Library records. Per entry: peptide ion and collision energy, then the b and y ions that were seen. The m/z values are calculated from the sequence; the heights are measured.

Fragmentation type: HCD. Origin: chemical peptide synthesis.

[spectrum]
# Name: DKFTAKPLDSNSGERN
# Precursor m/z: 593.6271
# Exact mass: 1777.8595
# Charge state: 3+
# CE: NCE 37
133.061: 4 = y(1)
244.129: 29 = b(2)
281.633: 1 = y(5)++
289.162: 11 = y(2)
391.198: 17 = b(3)
394.719: 1 = b(7)++
418.204: 4 = y(3)
451.261: 1 = b(8)++
475.226: 23 = y(4)
492.245: 3 = b(4)
508.774: 1 = b(9)++
544.752: 25 = y(10)++
552.290: 1 = b(10)++
562.258: 35 = y(5)
608.799: 17 = y(11)++
609.312: 10 = b(11)++
644.318: 4 = y(12)++
676.301: 16 = y(6)
691.377: 4 = b(6)
694.842: 7 = y(13)++
763.333: 44 = y(7)
768.376: 11 = y(14)++
878.360: 33 = y(8)
901.514: 1 = b(8)
991.444: 14 = y(9)
1088.497: 100 = y(10)
1216.592: 3 = y(11)
1217.616: 1 = b(11)
1287.629: 2 = y(12)

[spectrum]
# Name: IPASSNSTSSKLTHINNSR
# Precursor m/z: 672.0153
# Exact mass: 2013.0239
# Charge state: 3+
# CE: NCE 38
175.119: 14 = y(1)
211.144: 22 = b(2)
262.151: 8 = y(2)
282.181: 6 = b(3)
369.213: 4 = b(4)
370.694: 19 = y(6)++
376.194: 9 = y(3)
421.217: 7 = y(7)++
477.759: 5 = y(8)++
490.237: 62 = y(4)
530.767: 1 = b(11)++
541.807: 8 = y(9)++
585.323: 8 = y(10)++
587.309: 2 = b(12)++
603.321: 68 = y(5)
628.839: 14 = y(11)++
679.363: 17 = y(12)++
722.879: 26 = y(13)++
740.380: 72 = y(6)
779.900: 16 = y(14)++
823.416: 29 = y(15)++
841.427: 100 = y(7)
866.932: 56 = y(16)++
902.451: 49 = y(17)++
950.977: 12 = y(18)++
954.512: 65 = y(8)
1060.527: 3 = b(11)
1082.607: 18 = y(9)
1169.639: 20 = y(10)
1256.671: 23 = y(11)
1357.718: 8 = y(12)
1444.750: 5 = y(13)

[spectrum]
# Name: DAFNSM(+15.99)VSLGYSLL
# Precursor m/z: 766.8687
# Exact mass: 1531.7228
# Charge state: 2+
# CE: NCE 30
132.102: 35 = y(1)
187.071: 20 = b(2)
245.186: 100 = y(2)
332.218: 20 = y(3)
334.140: 31 = b(3)
448.183: 26 = b(4)
535.215: 22 = b(5)
682.250: 33 = b(6)
752.419: 9 = y(7)
781.319: 46 = b(7)
868.351: 20 = b(8)
981.435: 25 = b(9)
1038.456: 45 = b(10)
1288.551: 7 = b(12)

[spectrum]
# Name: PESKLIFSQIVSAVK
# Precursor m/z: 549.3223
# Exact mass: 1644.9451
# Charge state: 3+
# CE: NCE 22
147.113: 25 = y(1)
227.103: 34 = b(2)
246.181: 8 = y(2)
334.703: 23 = b(6)++
404.250: 35 = y(4)
408.237: 47 = b(7)++
416.250: 24 = y(8)++
442.230: 8 = b(4)
451.753: 18 = b(8)++
489.785: 21 = y(9)++
503.319: 100 = y(5)
515.782: 59 = b(9)++
572.324: 59 = b(10)++
616.403: 78 = y(6)
621.858: 8 = b(11)++
668.398: 26 = b(6)
700.893: 18 = b(13)++
710.432: 78 = y(13)++
744.461: 31 = y(7)
750.427: 13 = b(14)++
774.953: 48 = y(14)++
815.466: 18 = b(7)
831.493: 51 = y(8)
978.562: 24 = y(9)
1030.557: 11 = b(9)

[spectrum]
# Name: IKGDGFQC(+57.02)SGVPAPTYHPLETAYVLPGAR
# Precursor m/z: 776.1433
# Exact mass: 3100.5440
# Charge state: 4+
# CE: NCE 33
175.119: 16 = y(1)
200.619: 11 = y(4)++
242.186: 7 = b(2)
257.161: 3 = y(5)++
303.178: 6 = y(3)
400.230: 90 = y(4)
414.235: 3 = b(4)
513.314: 38 = y(5)
525.737: 6 = b(10)++
575.271: 4 = b(11)++
612.383: 25 = y(6)
618.325: 8 = b(6)
619.328: 4 = y(17)+++
643.859: 5 = y(12)++
651.679: 5 = y(18)+++
712.388: 19 = y(13)++
746.383: 16 = b(7)
758.367: 9 = b(15)++
775.446: 23 = y(7)
793.920: 6 = y(14)++
844.444: 5 = y(15)++
846.483: 9 = y(8)
892.970: 86 = y(16)++
928.489: 18 = y(17)++
947.531: 18 = y(9)
977.015: 73 = y(18)++
1050.467: 36 = b(10)
1076.573: 16 = y(10)
1149.536: 33 = b(11)
1189.658: 7 = y(11)
1245.592: 5 = b(23)++
1286.710: 100 = y(12)
1423.769: 19 = y(13)

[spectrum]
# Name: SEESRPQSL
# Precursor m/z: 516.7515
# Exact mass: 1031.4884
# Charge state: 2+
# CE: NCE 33
132.102: 7 = y(1)
217.082: 43 = b(2)
219.134: 13 = y(2)
346.124: 3 = b(3)
347.193: 1 = y(3)
407.688: 2 = b(7)++
433.157: 1 = b(4)
444.245: 9 = y(4)
451.204: 1 = b(8)++
589.258: 12 = b(5)
600.346: 6 = y(5)
687.378: 41 = y(6)
814.369: 13 = b(7)
816.421: 100 = y(7)
901.401: 5 = b(8)
945.464: 3 = y(8)

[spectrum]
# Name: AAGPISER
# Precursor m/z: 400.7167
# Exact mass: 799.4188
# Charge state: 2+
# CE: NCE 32
143.081: 31 = b(2)
175.119: 37 = y(1)
200.103: 8 = b(3)
252.642: 1 = y(4)++
301.169: 71 = y(5)++
304.162: 8 = y(2)
329.680: 9 = y(6)++
391.194: 100 = y(3)
504.278: 73 = y(4)
601.330: 34 = y(5)
658.352: 79 = y(6)
729.389: 11 = y(7)

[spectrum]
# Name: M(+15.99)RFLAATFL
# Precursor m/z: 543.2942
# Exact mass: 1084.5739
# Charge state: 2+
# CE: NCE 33
132.102: 29 = y(1)
279.170: 50 = y(2)
282.652: 1 = b(4)++
304.144: 1 = b(2)
318.170: 6 = b(5)++
353.689: 4 = b(6)++
380.218: 2 = y(3)
404.213: 6 = b(7)++
451.212: 3 = b(3)
564.296: 18 = b(4)
635.333: 40 = b(5)
706.370: 53 = b(6)
807.418: 100 = b(7)
954.487: 23 = b(8)

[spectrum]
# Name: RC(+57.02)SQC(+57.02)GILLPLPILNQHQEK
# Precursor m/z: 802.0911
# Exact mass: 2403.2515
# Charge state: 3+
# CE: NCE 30
147.113: 6 = y(1)
375.145: 9 = b(6)++
404.214: 2 = y(3)
431.687: 36 = b(7)++
488.229: 35 = b(8)++
532.230: 2 = b(4)
541.273: 10 = y(4)
544.771: 19 = b(9)++
553.801: 88 = y(9)++
593.297: 25 = b(10)++
658.870: 23 = y(11)++
669.331: 2 = y(5)
698.365: 2 = b(12)++
715.412: 3 = y(12)++
749.282: 23 = b(6)
783.374: 19 = y(6)
862.366: 64 = b(7)
896.458: 27 = y(7)
975.450: 74 = b(8)
1009.543: 6 = y(8)
1088.534: 79 = b(9)
1106.595: 100 = y(9)
1219.679: 6 = y(10)
1298.671: 25 = b(11)
1316.732: 63 = y(11)
1429.816: 2 = y(12)

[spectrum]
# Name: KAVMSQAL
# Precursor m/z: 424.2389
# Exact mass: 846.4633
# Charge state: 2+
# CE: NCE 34
132.102: 100 = y(1)
200.139: 4 = b(2)
203.139: 40 = y(2)
215.628: 1 = b(4)++
259.144: 2 = b(5)++
299.208: 21 = b(3)
323.173: 2 = b(6)++
358.692: 1 = b(7)++
430.248: 29 = b(4)
517.280: 14 = b(5)
549.270: 1 = y(5)
645.339: 25 = b(6)
716.376: 15 = b(7)

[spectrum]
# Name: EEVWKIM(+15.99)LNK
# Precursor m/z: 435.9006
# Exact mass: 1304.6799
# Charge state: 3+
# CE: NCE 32
147.113: 51 = y(1)
259.092: 18 = b(2)
261.156: 44 = y(2)
317.683: 3 = y(5)++
358.161: 1 = b(3)
374.240: 22 = y(3)
381.731: 67 = y(6)++
474.770: 100 = y(7)++
521.275: 33 = y(4)
524.305: 15 = y(8)++
634.359: 89 = y(5)
762.454: 45 = y(6)
948.534: 8 = y(7)

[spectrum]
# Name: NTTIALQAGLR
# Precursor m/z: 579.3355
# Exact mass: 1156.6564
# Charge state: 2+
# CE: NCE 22
175.119: 5 = y(1)
216.098: 59 = b(2)
288.203: 5 = y(2)
317.146: 12 = b(3)
345.224: 14 = y(3)
364.724: 1 = y(7)++
416.262: 18 = y(4)
421.266: 2 = y(8)++
430.230: 15 = b(4)
471.790: 12 = y(9)++
501.267: 13 = b(5)
522.314: 5 = y(10)++
544.320: 30 = y(5)
614.351: 5 = b(6)
657.404: 37 = y(6)
728.441: 100 = y(7)
742.409: 3 = b(7)
813.446: 3 = b(8)
841.525: 41 = y(8)
870.468: 1 = b(9)
942.573: 48 = y(9)
983.552: 1 = b(10)
1043.621: 1 = y(10)

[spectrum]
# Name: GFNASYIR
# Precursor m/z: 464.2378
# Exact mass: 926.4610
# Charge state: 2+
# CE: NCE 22
175.119: 13 = y(1)
205.097: 60 = b(2)
269.653: 1 = y(4)++
288.203: 9 = y(2)
305.171: 1 = y(5)++
319.140: 33 = b(3)
362.193: 33 = y(6)++
390.177: 17 = b(4)
435.727: 6 = y(7)++
451.266: 26 = y(3)
477.209: 3 = b(5)
538.298: 78 = y(4)
609.336: 55 = y(5)
640.273: 1 = b(6)
723.378: 100 = y(6)
753.357: 1 = b(7)